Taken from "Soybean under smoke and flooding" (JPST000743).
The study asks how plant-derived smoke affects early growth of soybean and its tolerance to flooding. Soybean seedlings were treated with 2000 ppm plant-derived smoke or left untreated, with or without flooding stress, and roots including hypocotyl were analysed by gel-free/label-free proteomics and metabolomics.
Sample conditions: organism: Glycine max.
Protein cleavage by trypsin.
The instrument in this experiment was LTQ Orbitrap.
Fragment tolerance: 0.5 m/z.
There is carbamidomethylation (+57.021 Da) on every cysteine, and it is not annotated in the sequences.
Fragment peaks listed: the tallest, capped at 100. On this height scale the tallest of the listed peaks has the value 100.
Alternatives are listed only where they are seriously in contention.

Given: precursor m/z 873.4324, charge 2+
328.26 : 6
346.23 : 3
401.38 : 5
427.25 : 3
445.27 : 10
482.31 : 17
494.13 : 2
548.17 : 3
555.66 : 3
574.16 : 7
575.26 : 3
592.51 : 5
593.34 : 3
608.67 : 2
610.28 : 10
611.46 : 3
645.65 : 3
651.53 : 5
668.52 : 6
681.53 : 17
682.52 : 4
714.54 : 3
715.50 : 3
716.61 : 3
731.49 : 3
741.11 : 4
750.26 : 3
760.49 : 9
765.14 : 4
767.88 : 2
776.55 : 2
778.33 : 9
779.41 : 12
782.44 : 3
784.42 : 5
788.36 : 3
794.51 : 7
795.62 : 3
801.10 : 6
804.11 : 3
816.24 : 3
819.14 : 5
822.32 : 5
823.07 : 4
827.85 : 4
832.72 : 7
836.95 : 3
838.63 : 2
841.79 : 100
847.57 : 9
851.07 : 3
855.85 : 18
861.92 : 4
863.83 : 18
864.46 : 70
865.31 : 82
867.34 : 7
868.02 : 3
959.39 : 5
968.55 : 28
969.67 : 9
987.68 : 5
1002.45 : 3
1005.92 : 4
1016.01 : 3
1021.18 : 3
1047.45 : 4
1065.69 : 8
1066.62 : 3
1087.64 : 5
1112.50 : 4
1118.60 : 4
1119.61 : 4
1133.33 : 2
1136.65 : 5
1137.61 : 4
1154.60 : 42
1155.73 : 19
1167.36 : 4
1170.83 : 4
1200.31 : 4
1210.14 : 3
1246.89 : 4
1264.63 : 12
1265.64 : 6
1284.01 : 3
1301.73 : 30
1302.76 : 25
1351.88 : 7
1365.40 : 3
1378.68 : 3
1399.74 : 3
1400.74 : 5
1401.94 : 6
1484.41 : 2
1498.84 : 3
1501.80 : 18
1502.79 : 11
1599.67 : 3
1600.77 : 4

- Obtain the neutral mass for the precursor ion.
  1744.850 Da, found by subtracting 1.00728 from the m/z and multiplying the difference by 2.

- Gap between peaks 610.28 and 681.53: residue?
  The difference is 71.25, which corresponds to alanine (A), residue mass 71.04.

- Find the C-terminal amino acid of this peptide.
  Lysine, symbol K.

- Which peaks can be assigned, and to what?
    328.26 b3-H2O
  346.23 b3
  427.25 b4-H2O
  445.27 b4
  482.31 y4
  610.28 y5
  611.46 y5 13C
  681.53 y6
  682.52 y6 13C
  760.49 b6-H2O
  776.55 y7-H2O
  778.33 b6
  794.51 y7
  795.62 y7 13C
  847.57 b7-H2O
  864.46 precursor-H2O++
  968.55 y9
  969.67 y9 13C
  1047.45 b9-H2O
  1065.69 b9
  1066.62 b9 13C
  1118.60 b10-H2O
  1119.61 b10-H2O 13C
  1154.60 y10
  1155.73 y10 13C
  1264.63 b11
  1265.64 b11 13C
  1301.73 y11
  1302.76 y11 13C
  1400.74 y12
  1401.94 y12 13C
  1498.84 b13
  1501.80 y13
  1502.79 y13 13C

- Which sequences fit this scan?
  1. PM[Oxidation]TVFWSSLAQSFTK - near certain, 98%

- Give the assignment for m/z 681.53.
  The m/z 681.53 peak is y6, meaning the last 6 residues (AQSFTK), charge 1+.

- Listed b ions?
  b3, b4, b6, b9, b11 and b13.